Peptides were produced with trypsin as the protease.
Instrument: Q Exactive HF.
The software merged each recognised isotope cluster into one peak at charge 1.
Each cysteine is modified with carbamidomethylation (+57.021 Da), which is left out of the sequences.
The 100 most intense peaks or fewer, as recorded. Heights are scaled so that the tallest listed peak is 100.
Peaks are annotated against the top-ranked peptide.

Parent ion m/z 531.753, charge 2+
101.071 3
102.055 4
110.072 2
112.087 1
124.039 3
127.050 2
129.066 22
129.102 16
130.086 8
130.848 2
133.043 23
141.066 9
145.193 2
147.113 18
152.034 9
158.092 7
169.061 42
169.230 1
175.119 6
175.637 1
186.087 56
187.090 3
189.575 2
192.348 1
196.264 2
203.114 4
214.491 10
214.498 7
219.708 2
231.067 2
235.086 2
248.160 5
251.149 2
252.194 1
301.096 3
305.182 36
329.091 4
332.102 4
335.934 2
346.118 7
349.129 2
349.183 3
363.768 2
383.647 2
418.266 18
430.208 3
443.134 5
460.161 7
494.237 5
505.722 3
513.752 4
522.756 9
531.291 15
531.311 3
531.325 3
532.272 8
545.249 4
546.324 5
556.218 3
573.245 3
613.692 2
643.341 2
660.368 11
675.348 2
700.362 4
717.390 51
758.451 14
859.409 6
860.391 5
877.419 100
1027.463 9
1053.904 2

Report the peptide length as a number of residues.
Length: 10 residues.

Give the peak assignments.
147.113 (y1); 248.160 (y2); 305.182 (y3); 418.266 (y4); 546.324 (y5); 660.368 (y6); 717.390 (y7); 877.419 (y8); 186.087 (b2); 346.118 (b3); 129.102 (y1-18); 130.086 (y1-17); 643.341 (y6-17); 700.362 (y7-17); 859.409 (y8-18); 860.391 (y8-17); 430.208 (y8-18^2+); 494.237 (y9-18^2+); 169.061 (b2-17); 329.091 (b3-17); 158.092 (a2); 332.102 (int(CGN)); 460.161 (int(QCGN)); 101.071 (Q immonium); 133.043 (C(cam) immonium); 187.090 (b2 M+1)

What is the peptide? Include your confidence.
GQCGNQIGTK
Conf.: confident
Alternatives: none close

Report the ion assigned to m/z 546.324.
m/z 546.324 is y5: the last 5 residues (QIGTK), charge 1+.

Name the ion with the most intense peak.
Peak at m/z 877.419, assigned y8: the last 8 residues (CGNQIGTK), charge 1+.